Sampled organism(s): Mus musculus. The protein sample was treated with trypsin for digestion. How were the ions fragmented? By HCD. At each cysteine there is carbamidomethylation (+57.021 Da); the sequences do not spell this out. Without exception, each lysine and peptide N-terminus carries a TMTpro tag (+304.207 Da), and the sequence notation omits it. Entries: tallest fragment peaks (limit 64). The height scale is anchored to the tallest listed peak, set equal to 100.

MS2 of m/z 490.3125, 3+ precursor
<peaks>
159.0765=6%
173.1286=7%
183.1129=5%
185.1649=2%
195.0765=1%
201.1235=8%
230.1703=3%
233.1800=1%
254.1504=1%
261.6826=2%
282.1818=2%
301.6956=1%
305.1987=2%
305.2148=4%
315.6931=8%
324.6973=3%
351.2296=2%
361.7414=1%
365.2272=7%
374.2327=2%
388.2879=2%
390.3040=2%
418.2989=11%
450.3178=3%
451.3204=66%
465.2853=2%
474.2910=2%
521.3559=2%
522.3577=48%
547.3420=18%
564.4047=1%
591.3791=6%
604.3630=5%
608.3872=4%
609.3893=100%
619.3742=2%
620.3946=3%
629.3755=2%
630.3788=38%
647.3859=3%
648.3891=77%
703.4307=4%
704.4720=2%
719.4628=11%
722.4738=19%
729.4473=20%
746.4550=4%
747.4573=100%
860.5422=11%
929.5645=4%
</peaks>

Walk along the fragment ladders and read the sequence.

The precursor at m/z 490.3125, charge 3+, has a neutral mass of 1467.916 Da.

y ions, from the C-terminus, starting at water plus a proton (19.018):
y1 451.3204: +432.3026 = K(+304.21)
y2 522.3577: +71.0373 = A
y3 609.3893: +87.0316 = S
y4 722.4738: +113.0845 = L/I
From the last y ion up to MH+: 746.45 = a stretch that the mass alone does not identify

b ions in order from the N-terminus, measured from a proton (1.007):
b1 418.2989: +417.2916 = L/I with the terminal +304.21
b2 547.3420: +129.0431 = E
b3 648.3891: +101.0471 = T
b4 747.4573: +99.0682 = V
b5 860.5422: +113.0849 = L/I
Final b -> MH+ less water: 590.37 = a stretch that the mass alone does not identify

This spectrum was matched to IETVISAK, which has a computed mass of 1467.916 Da. These steps cannot tell L from I.

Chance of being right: 99%
Annotated peaks: 609.3893: y3, 747.4573: b4, 648.3891: b3, 451.3204: y1, 522.3577: y2, 630.3788: b3-H2O, 729.4473: b4-H2O, 722.4738: y4, 547.3420: b2, 418.2989: b1, 860.5422: b5, 719.4628: a4, 201.1235: internal-TV, 173.1286: internal-TV-CO, 159.0765: internal-SA, 591.3791: y3-H2O, 183.1129: internal-TV-H2O, 305.2148: tag ion, 929.5645: b6-H2O, 620.3946: a3, 390.3040: a1, 261.6826: y2 2+, 305.1987: y3 2+, 361.7414: y4 2+